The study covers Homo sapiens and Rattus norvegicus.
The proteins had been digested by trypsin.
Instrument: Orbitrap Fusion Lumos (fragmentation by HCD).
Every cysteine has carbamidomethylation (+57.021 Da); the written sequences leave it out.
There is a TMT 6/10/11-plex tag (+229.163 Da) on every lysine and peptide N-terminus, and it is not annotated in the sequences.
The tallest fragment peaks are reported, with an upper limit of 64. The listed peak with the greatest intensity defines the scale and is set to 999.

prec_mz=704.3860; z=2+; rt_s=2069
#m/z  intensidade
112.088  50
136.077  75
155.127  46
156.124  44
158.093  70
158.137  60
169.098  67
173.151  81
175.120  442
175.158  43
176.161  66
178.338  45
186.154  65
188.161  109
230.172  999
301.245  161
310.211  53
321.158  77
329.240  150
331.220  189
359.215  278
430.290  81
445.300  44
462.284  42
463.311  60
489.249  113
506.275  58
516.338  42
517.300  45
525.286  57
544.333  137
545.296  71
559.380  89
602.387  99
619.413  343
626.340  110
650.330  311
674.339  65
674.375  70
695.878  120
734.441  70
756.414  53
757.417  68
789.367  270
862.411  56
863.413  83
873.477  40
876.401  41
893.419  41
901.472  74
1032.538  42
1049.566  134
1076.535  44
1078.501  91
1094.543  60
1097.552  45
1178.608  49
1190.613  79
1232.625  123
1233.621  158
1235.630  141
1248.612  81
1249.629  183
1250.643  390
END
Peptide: EWEDSKR
Certainty: 0.99
Modifications: only the fixed ones; Calculated monoisotopic mass: 1406.7560 Da; Intensity explained: 45%; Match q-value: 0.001; Neutral mass: 1406.757 Da; Order taken from the database: none
Peak identities:
112.088,R-NH3 immonium
158.093,y1-NH3
175.120,y1
230.172,whole tag
331.220,a1
359.215,b1
517.300,a2
525.286,y6++
545.296,b2
602.387,y3-NH3
619.413,y3
674.339,b3
695.878,prec-NH3++
734.441,y4
789.367,b4
876.401,b5
1032.538,y6-NH3
1049.566,y6